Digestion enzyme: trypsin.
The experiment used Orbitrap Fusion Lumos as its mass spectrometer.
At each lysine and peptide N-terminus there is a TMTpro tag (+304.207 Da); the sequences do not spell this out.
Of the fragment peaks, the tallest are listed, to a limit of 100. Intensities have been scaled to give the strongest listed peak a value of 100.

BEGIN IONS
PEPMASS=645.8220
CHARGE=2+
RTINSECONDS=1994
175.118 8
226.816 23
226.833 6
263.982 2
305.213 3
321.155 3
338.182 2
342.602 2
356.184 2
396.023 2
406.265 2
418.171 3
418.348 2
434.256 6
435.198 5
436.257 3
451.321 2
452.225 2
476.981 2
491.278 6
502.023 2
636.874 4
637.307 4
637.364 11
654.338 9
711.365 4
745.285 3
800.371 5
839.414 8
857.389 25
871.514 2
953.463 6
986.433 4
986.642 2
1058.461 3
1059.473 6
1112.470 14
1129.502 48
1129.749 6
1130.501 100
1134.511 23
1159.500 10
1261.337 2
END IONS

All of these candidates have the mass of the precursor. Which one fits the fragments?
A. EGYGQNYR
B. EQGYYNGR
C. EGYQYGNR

(A)

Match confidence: 0.99
Marked peaks: [(175.12, "y1"), (305.21, "tag ion"), (321.16, "y2-NH3"), (338.18, "y2"), (406.27, "a1"), (434.26, "b1"), (435.20, "y3-NH3"), (452.23, "y3"), (491.28, "b2"), (637.31, "y5"), (654.34, "b3"), (711.37, "b4"), (800.37, "y6"), (839.41, "b5"), (857.39, "y7"), (953.46, "b6")]